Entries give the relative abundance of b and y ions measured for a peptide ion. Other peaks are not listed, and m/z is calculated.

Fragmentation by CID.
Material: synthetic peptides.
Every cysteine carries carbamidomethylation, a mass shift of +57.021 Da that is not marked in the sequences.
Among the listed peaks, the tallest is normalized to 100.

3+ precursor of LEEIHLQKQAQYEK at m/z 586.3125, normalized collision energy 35
243.134 10 b2
372.177 4 b3
439.219 3 y3
447.738 3 y7++
485.261 1 b4
496.282 2 b8++
511.767 2 y8++
560.311 4 b9++
567.277 2 y4
568.309 13 y9++
622.320 3 b5
636.838 10 y10++
638.314 6 y5
693.380 17 y11++
735.404 3 b6
741.391 1 b12++
757.902 100 y12++
766.373 5 y6
805.912 3 b13++
822.423 33 y13++
863.462 4 b7
894.468 2 y7
991.557 2 b8

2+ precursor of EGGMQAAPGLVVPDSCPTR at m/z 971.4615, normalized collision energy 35
373.219 2 y3
503.192 1 b5
533.250 2 y4
574.229 3 b6
600.806 2 y11++
620.282 8 y5
645.266 26 b7
649.332 2 y12++
684.851 1 y13++
784.398 3 y15++
832.362 78 y7
906.940 2 y18++
912.424 8 b10
931.430 33 y8
1011.493 17 b11
1030.499 13 y9
1110.561 36 b12
1143.583 2 y10
1200.604 2 y11
1297.657 100 y12
1322.641 2 b14
1368.694 12 y13
1409.673 1 b15
1439.731 5 y14

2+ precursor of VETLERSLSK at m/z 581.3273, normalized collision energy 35
229.118 9 b2
234.145 8 y2
330.166 5 b3
347.229 1 y3
416.748 3 y7++
434.261 4 y4
443.250 1 b4
467.272 51 y8++
508.275 2 b9++
531.793 19 y9++
572.293 100 b5
590.362 13 y5
719.405 14 y6
728.394 5 b6
815.426 5 b7
832.489 10 y7
928.510 28 b8
933.536 30 y8
1015.542 18 b9
1062.579 2 y9

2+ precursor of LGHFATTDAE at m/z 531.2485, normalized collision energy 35
219.098 23 y2
308.172 5 b3
334.124 8 y3
422.203 25 b8++
435.172 31 y4
455.240 10 b4
457.722 71 b9++
474.707 1 y9++
526.277 3 b5
536.220 4 y5
607.257 8 y6
627.325 31 b6
728.373 20 b7
754.325 5 y7
843.400 59 b8
914.437 100 b9

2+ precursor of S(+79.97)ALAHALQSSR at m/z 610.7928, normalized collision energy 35
175.119 4 y1
239.043 4 b2
262.151 7 y2
295.666 2 y5++
316.134 2 b6++
331.185 5 y6++
349.183 28 y3
352.127 50 b3
372.676 2 b7++
399.714 50 y7++
423.164 11 b4
435.233 81 y8++
436.705 3 b8++
477.242 49 y4
480.221 4 b9++
491.775 73 y9++
523.737 5 b10++
527.294 100 y10++
560.223 33 b5
590.326 73 y5
631.260 11 b6
661.363 92 y6
744.344 13 b7
798.422 94 y7
869.459 74 y8
872.403 13 b8
959.435 2 b9
982.543 3 y9
1046.467 3 b10

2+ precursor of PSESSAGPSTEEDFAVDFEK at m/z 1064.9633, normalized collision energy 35
314.135 3 b3
401.167 6 b4
423.224 16 y3
488.199 8 b5
538.251 39 y4
559.236 9 b6
614.772 4 y10++
616.257 7 b7
637.319 21 y5
665.296 2 y11++
708.356 23 y6
713.310 2 b8
757.338 7 y13++
785.849 6 y14++
800.342 5 b9
821.368 5 y15++
855.425 46 y7
864.884 5 y16++
901.390 11 b10
908.400 10 y17++
970.452 22 y8
972.921 12 y18++
1016.437 6 y19++
1030.432 15 b11
1099.494 21 y9
1159.475 9 b12
1228.537 22 y10
1274.502 31 b13
1329.584 16 y11
1416.617 10 y12
1421.570 10 b14
1492.607 9 b15
1513.669 82 y13
1570.691 100 y14
1591.676 20 b16
1641.728 32 y15
1706.703 24 b17
1728.760 15 y16
1815.792 11 y17
1853.771 4 b18
1982.814 5 b19